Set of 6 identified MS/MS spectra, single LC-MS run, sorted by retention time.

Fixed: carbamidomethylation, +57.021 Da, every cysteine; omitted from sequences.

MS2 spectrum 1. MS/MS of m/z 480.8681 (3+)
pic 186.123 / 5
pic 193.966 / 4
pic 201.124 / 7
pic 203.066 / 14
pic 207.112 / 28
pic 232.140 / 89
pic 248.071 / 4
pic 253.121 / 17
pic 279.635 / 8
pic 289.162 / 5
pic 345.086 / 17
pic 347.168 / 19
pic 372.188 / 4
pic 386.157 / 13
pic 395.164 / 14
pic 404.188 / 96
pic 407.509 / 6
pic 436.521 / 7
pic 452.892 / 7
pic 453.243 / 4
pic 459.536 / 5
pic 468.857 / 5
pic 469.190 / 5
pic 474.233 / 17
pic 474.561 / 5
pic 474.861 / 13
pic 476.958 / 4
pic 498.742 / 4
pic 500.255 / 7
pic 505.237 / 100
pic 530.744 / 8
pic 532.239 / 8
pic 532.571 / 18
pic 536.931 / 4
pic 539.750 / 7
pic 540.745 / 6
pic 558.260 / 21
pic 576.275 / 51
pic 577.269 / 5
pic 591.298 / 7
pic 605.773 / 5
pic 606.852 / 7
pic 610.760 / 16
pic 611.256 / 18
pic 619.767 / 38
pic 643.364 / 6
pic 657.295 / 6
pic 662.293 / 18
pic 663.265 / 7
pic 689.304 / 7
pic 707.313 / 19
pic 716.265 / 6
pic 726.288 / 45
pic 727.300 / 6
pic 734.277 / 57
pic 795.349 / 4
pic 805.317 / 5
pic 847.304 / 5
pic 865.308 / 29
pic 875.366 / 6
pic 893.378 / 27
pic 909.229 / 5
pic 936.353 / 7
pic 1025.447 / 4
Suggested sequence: DSCGKGEMATGN[Deamidated]GR
Confidence: confident, 99%
Could also be: n/a
Chemical formula: C53H89N19O24S2
Organism: Homo sapiens
Interpreted peaks:
| m/z | ion |
|---|---|
| 505.237 | y5 |
| 404.188 | y4 |
| 232.140 | y2 |
| 734.277 | b7 |
| 576.275 | y6 |
| 619.767 | y12++ |
| 893.378 | y9 |
| 558.260 | y6-H2O |
| 347.168 | y3 |
| 707.313 | y7 |
| 611.256 | y12-NH3++ |
| 253.121 | y5++ |
| 345.086 | b3-H2O |
| 610.760 | y12-H2O++ |
| 203.066 | b2 |
| 474.861 | precursor-H2O+++ |
| 279.635 | y6-H2O++ |
| 530.744 | y11-H2O++ |
| 539.750 | y11++ |
| 936.353 | b9 |
| 689.304 | y7-H2O |
| 716.265 | b7-H2O |
| 875.366 | y9-H2O |
| 847.304 | b8-H2O |
| 186.123 | int GK |
| 372.188 | int GKGE |
| 248.071 | int SC |

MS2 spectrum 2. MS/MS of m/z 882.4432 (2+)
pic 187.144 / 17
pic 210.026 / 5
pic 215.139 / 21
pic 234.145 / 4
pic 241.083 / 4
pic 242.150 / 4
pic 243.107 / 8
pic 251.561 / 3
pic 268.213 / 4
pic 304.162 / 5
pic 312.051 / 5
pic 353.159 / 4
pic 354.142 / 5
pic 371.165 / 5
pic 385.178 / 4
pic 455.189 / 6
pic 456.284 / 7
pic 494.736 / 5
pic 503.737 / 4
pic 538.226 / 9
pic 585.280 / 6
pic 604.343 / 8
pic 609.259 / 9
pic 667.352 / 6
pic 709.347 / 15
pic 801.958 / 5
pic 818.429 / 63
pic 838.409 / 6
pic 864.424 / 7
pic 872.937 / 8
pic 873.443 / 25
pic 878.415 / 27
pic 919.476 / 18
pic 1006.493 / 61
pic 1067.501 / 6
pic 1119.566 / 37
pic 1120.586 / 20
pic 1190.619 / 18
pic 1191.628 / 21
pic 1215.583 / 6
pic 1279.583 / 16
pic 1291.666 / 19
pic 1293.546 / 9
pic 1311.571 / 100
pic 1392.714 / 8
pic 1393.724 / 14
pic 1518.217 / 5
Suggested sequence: QNQTTAISTPASSEISK isolated at M+1
Confidence: fairly confident, 90%
Could also be: n/a
Chemical formula: C72H123N21O30
Organism: Homo sapiens
Interpreted peaks:
| m/z | ion |
|---|---|
| 1006.493 | y10 |
| 873.443 | precursor-H2O++ isotope |
| 1191.628 | y12 isotope |
| 1291.666 | y13 |
| 1190.619 | y12 |
| 919.476 | y9 |
| 1393.724 | y14 isotope |
| 872.937 | precursor-H2O++ |
| 1392.714 | y14 |
| 243.107 | b2 |
| 455.189 | b4-NH3 |
| 371.165 | b3 |
| 354.142 | b3-NH3 |
| 353.159 | b3-H2O |
| 234.145 | y2 |

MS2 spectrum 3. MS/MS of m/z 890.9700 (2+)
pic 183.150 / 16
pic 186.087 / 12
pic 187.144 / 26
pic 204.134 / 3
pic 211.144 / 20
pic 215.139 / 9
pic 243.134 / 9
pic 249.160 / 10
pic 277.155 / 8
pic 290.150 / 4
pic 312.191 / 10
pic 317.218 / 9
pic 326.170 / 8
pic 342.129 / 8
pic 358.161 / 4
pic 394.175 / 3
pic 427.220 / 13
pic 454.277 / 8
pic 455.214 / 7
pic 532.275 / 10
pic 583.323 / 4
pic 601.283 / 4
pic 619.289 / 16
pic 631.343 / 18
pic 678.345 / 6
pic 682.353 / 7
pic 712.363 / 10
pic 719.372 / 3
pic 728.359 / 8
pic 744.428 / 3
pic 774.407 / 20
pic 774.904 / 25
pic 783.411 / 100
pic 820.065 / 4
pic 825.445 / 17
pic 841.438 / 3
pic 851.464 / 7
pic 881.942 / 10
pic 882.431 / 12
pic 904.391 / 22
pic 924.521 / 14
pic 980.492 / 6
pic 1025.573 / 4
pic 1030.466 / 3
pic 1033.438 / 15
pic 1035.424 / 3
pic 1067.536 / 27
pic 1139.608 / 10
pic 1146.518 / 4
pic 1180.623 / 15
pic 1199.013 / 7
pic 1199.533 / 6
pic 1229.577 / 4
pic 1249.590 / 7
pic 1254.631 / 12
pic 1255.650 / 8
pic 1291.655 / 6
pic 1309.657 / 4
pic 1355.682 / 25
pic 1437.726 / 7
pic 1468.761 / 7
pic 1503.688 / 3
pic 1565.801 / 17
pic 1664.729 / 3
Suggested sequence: TIPLTDNTVIEEHLGK isolated at M+1
Confidence: fairly confident, 90%
Could also be: n/a
Chemical formula: C78H130N20O27
Organism: Homo sapiens
Interpreted peaks:
| m/z | ion |
|---|---|
| 783.411 | y14++ |
| 187.144 | a2 |
| 1355.682 | y12 |
| 774.904 | y14-NH3++ |
| 774.407 | y14-H2O++ |
| 211.144 | int IP |
| 825.445 | y7 |
| 1565.801 | y14 |
| 183.150 | int IP-CO |
| 924.521 | y8 |
| 427.220 | int PLTD |
| 1254.631 | y11 |
| 712.363 | y6 |
| 1139.608 | y10 |
| 312.191 | b3 |
| 215.139 | b2 |
| 243.134 | int IE |
| 317.218 | y3 |
| 454.277 | y4 |
| 1468.761 | y13 |
| 678.345 | y12++ |
| 1025.573 | y9 |
| 583.323 | y5 |
| 1309.657 | b12-NH3 |
| 204.134 | y2 |
Likely also present: LYLDELEGGGNPGASCK (2+), giving b2 277.155, y3 394.175, y6 619.289, y10 904.391, y11 1033.438, y12 1146.518

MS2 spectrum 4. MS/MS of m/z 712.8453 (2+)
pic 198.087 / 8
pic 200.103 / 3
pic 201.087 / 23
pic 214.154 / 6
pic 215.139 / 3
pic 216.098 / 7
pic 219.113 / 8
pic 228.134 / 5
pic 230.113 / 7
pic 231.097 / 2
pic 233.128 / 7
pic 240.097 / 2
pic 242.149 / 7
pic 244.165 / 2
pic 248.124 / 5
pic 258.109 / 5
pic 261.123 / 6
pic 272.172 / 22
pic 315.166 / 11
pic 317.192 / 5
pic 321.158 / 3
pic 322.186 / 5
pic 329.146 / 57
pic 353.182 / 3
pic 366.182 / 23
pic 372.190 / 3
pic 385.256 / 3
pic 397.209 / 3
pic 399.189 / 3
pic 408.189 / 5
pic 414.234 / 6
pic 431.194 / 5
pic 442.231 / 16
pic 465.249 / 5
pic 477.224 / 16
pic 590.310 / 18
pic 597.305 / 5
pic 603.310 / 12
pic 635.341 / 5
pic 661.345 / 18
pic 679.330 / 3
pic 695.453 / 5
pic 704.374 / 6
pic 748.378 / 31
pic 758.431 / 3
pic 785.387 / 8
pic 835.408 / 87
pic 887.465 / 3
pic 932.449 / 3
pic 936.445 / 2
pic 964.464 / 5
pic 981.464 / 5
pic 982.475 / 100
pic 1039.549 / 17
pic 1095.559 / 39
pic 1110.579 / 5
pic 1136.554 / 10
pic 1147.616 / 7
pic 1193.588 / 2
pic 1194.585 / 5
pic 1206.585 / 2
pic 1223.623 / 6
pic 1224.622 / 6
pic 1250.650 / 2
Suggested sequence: AEQLFSSALCAAR isolated at M+1
Confidence: fairly confident, 90%
Could also be: n/a
Chemical formula: C60H98N18O20S
Organism: Homo sapiens
Interpreted peaks:
| m/z | ion |
|---|---|
| 982.475 | y9 |
| 835.408 | y8 |
| 329.146 | b3 |
| 1095.559 | y10 |
| 748.378 | y7 |
| 201.087 | b2 |
| 366.182 | y7-NH3++ |
| 590.310 | y5 |
| 661.345 | y6 |
| 477.224 | y4 |
| 442.231 | b4 |
| 603.310 | y11-H2O++ |
| 242.149 | int QL |
| 230.113 | int EQ-CO |
| 1224.622 | y11 isotope |
| 214.154 | int QL-CO |
| 1223.623 | y11 |
| 414.234 | a4 |
| 964.464 | y9-H2O |
| 258.109 | int EQ |
| 317.192 | y3 |
| 240.097 | int EQ-H2O |
| 1206.585 | y11-NH3 |

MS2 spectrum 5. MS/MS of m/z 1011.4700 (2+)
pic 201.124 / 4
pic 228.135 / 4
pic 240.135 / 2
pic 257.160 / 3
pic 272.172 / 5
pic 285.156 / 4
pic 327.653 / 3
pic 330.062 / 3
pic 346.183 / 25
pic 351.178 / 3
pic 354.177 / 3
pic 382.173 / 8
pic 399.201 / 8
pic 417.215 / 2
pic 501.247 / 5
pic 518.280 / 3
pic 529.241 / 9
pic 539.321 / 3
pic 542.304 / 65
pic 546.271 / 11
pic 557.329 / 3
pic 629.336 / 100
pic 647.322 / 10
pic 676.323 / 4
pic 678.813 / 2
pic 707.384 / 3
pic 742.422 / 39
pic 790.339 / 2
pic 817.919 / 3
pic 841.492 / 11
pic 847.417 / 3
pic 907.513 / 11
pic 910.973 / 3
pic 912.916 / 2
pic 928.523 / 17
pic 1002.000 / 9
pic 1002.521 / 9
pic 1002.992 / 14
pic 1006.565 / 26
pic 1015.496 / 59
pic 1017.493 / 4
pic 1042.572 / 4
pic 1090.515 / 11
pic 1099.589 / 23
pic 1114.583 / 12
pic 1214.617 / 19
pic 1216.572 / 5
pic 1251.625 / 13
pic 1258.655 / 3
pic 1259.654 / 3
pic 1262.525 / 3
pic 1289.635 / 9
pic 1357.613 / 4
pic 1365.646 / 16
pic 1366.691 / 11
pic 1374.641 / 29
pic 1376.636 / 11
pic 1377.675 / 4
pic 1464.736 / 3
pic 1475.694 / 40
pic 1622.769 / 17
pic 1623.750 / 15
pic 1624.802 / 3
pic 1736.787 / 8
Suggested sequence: GNLNFTCDGNSVISPVGNR isolated at M+1
Confidence: fairly confident, 90%
Could also be: n/a
Chemical formula: C83H133N27O30S
Organism: Homo sapiens
Interpreted peaks:
| m/z | ion |
|---|---|
| 629.336 | y6 |
| 542.304 | y5 |
| 1475.694 | y14 |
| 742.422 | y7 |
| 1374.641 | y13 |
| 346.183 | y3 |
| 1099.589 | y11 |
| 1214.617 | y12 |
| 928.523 | y9 |
| 1622.769 | y15 |
| 841.492 | y8 |
| 546.271 | b5 |
| 647.322 | b6 |
| 529.241 | b5-NH3 |
| 399.201 | b4 |
| 382.173 | b4-NH3 |
| 1736.787 | y16 |
| 201.124 | int IS |
| 285.156 | b3 |
| 1357.613 | y13-NH3 |
| 228.135 | int NL |
| 1042.572 | y10 |
| 1262.525 | b12-NH3 |
| 257.160 | a3 |
| 678.813 | y13-H2O++ |

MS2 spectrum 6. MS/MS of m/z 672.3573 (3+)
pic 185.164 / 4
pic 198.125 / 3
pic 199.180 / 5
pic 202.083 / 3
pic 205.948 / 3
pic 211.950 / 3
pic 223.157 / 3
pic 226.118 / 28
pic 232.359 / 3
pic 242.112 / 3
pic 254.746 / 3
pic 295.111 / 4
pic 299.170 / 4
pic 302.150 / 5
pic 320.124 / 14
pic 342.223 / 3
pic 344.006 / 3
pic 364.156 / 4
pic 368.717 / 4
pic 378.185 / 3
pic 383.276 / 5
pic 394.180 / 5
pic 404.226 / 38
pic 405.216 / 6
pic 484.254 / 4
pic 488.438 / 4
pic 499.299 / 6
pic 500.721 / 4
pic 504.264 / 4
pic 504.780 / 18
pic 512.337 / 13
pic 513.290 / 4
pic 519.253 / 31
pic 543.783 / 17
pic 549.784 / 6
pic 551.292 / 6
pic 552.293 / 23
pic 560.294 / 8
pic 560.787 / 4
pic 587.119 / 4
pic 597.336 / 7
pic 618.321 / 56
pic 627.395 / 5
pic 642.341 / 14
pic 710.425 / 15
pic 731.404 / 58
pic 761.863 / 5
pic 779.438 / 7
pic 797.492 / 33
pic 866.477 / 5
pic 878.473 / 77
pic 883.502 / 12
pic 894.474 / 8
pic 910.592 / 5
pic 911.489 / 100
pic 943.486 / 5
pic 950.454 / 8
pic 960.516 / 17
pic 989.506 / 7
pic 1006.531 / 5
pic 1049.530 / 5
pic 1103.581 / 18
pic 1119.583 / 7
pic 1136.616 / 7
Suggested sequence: RPTELLSNPQFIVDGATR isolated at M+1
Confidence: fairly confident, 90%
Could also be: n/a
Chemical formula: C88H144N26O28
Organism: Homo sapiens
Interpreted peaks:
| m/z | ion |
|---|---|
| 911.489 | b8 |
| 878.473 | y8 |
| 731.404 | y7 |
| 618.321 | y6 |
| 404.226 | y4 |
| 519.253 | y5 |
| 226.118 | int PQ |
| 552.293 | y10++ |
| 1103.581 | y10 |
| 504.780 | b9++ |
| 543.783 | y10-NH3++ |
| 710.425 | b6 |
| 642.341 | b11++ |
| 883.502 | a8 |
| 560.294 | b10-NH3++ |
| 894.474 | b8-NH3 |
| 989.506 | y9-NH3 |
| 1136.616 | b10 |
| 597.336 | b5 |
| 779.438 | b7-H2O |
| 1119.583 | b10-NH3 |
| 1006.531 | y9 |
| 299.170 | b5++ |
| 484.254 | b4 |
| 202.083 | int SN |
| 198.125 | int PQ-CO |

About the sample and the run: The biological material was derived from Homo sapiens. Conditions of this sample: material: cell lysate tryptic digest; method: 1D RP UHPLC-MS/MS, 480 min gradient. Proteins were cut into peptides with trypsin. Fragmentation was done with HCD.